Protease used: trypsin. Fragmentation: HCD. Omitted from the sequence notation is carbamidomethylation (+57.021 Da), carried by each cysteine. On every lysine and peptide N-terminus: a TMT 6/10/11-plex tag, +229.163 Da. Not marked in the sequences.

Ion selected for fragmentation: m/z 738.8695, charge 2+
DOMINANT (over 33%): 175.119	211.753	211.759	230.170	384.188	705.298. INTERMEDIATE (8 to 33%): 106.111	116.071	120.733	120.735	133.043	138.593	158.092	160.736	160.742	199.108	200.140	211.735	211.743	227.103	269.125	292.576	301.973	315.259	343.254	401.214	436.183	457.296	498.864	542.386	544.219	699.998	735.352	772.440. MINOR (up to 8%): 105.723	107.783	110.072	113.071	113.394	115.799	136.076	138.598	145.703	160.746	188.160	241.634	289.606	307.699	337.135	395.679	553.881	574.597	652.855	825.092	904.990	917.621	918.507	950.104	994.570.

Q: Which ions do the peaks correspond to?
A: y1 (175.119); y3 (401.214); y6 (705.298); b1 (343.254); b2 (457.296); b5 (772.440); y1-NH3 (158.092); y3-NH3 (384.188); y4-NH3 (544.219); a1 (315.259); a3 (542.386); imm. C(cam) (133.043); cleaved tag (230.170)

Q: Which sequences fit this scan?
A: INISDGSCPER
Posterior probability: 99%

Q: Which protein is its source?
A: Mushroom-body expressed, isoform K (mub, M9NEH9), residues 57 to 67.

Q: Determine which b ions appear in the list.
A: b1, b2 and b5.

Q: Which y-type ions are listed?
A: y1, y3 and y6.

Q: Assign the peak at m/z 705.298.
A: Ion y6 is the peak at m/z 705.298: the last 6 residues (GSCPER), charge 1+.